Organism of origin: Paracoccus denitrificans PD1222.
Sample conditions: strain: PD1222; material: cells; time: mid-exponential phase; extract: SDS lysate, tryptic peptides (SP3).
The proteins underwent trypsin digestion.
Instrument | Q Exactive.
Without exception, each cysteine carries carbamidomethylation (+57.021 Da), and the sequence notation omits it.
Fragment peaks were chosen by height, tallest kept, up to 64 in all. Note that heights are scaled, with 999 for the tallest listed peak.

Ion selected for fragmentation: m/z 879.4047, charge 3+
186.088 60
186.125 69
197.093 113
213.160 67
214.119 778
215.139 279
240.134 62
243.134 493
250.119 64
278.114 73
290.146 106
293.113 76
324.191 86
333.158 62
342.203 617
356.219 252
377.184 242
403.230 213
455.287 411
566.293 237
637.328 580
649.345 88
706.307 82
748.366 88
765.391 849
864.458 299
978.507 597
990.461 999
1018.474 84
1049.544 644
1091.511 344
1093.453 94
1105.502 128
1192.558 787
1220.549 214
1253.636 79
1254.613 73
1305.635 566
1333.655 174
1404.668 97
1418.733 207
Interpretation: VNYEAEKETGM[Oxidation]DGFANVQAYLDR 99%
PTMs: oxidation on M11
Chemical formula: C113H170N30O41S
Error: +2.4 ppm
Bonds covered: 12 of 22
Protein match: Glutathione S-transferase, N-terminal domain (Pden_2264, A1B4B2)
Residues: 200-222
Order taken from the database: V1-N2, E4-E6, K7-D12, G13-F14, D22-R23
Assigned peaks:
186.088 60 int. AN
186.125 69 a2
197.093 113 b2-NH3
213.160 67 unknown
214.119 778 b2
215.139 279 unknown
240.134 62 unknown
243.134 493 unknown
250.119 64 int. NY-CO
278.114 73 int. NY
290.146 106 y2
293.113 76 int. YE
324.191 86 unknown
333.158 62 int. FAN
342.203 617 unknown
356.219 252 unknown
377.184 242 b3
403.230 213 y3
455.287 411 unknown
566.293 237 y4
637.328 580 y5
649.345 88 unknown
706.307 82 b6
748.366 88 y6-NH3
765.391 849 y6
864.458 299 y7
978.507 597 y8
990.461 999 unknown
1018.474 84 unknown
1049.544 644 y9
1091.511 344 unknown
1093.453 94 unknown
1105.502 128 unknown
1192.558 787 unknown
1220.549 214 unknown
1253.636 79 y11
1254.613 73 unknown
1305.635 566 unknown
1333.655 174 unknown
1404.668 97 unknown
1418.733 207 unknown